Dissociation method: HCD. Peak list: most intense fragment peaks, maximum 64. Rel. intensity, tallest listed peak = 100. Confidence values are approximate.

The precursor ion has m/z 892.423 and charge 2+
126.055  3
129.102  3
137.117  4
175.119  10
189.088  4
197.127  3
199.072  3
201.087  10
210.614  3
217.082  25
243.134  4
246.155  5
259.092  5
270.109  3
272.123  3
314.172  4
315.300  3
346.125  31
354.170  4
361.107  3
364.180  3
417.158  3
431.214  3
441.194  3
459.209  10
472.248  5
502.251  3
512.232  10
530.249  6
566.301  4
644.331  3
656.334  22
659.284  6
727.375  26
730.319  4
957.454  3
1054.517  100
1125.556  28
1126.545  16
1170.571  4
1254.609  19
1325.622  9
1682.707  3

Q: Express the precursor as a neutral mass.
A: It comes to 1782.831 Da, via (m/z − 1.00728) × 2.

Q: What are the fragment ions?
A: 175.119 -> y1, 189.088 -> a2, 199.072 -> b2-H2O, 201.087 -> int AE, 217.082 -> b2, 243.134 -> int EL, 246.155 -> y2, 259.092 -> int EE, 272.123 -> int AEA, 314.172 -> int ELA, 346.125 -> b3, 431.214 -> a4, 441.194 -> b4-H2O, 459.209 -> b4, 472.248 -> y4, 502.251 -> a5, 512.232 -> b5-H2O, 530.249 -> b5, 656.334 -> y6, 659.284 -> b6, 727.375 -> y7, 730.319 -> b7, 957.454 -> y9, 1054.517 -> y10, 1125.556 -> y11, 1254.609 -> y12, 1325.622 -> y13

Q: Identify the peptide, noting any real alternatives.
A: SEELAEAPTEAPSPEAR
Confidence: 0.99